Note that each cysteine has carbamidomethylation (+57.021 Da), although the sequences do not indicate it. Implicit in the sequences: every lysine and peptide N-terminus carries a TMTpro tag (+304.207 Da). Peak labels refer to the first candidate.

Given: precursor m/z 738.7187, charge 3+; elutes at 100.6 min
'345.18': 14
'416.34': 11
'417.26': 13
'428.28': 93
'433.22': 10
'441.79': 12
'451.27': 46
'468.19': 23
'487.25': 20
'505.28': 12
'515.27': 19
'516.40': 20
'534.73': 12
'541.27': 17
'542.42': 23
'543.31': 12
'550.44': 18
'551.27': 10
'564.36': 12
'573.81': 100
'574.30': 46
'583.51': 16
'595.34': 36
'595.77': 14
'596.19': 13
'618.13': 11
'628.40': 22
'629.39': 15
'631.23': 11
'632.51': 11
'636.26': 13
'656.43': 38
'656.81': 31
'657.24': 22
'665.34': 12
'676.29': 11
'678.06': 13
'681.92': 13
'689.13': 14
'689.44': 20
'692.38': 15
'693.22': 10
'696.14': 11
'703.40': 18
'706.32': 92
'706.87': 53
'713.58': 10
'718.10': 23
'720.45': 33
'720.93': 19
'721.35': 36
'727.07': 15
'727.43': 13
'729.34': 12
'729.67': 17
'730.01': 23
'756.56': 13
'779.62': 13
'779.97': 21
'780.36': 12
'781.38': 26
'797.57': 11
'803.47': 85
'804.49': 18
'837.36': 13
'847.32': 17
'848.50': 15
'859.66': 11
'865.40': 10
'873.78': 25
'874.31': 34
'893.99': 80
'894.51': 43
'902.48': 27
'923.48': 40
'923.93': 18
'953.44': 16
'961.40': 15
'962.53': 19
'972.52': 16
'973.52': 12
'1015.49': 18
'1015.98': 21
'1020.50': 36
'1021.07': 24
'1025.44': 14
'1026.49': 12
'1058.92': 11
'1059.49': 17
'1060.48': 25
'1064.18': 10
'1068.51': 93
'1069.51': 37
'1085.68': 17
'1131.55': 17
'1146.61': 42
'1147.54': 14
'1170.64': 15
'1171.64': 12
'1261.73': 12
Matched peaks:
m/z 428.28: y4
m/z 541.27: y5 +L
m/z 656.43: y6 +D
m/z 803.47: y7 +F
m/z 902.48: y8 +V
m/z 1146.61: y10 +PF
m/z 573.81: y10++
m/z 1261.73: y11 +D
m/z 505.28: b2 +AE
m/z 781.38: b4 +FE
m/z 953.44: b6 +TA
m/z 1068.51: b7 +D
m/z 583.51: b8++ +P
m/z 656.81: b9++ +F
m/z 706.32: b10++ +V
m/z 779.97: b11++ +F
m/z 837.36: b12++ +D
m/z 893.99: b13++ +L
m/z 1020.50: b16++ +PGV
m/z 487.25: b2-H2O
m/z 804.49: y7 isotope
m/z 1069.51: b7 isotope
m/z 1147.54: y10 isotope
Proposed peptides:
1) AEFETADPFVFDLPGVR (confidence 0.99)
Molecular formula: C97[13C]7H153N21[15N]2O30; Calculated mass: 2213.1329 Da; Mass error: +0.6 ppm; Matched intensity: 40%; Bond coverage: 11 of 16; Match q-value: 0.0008; Neutral mass: 2213.134 Da

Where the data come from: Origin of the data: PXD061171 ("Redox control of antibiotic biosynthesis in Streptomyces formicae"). The biological material was derived from Streptomyces formicae. The sample: material: whole-cell biomass; medium: SFM agar; time: 5 days growth. The digest was prepared with trypsin. Data were collected with CID fragmentation on Orbitrap Eclipse. Fragment masses are of low resolution, good to about 0.5 m/z.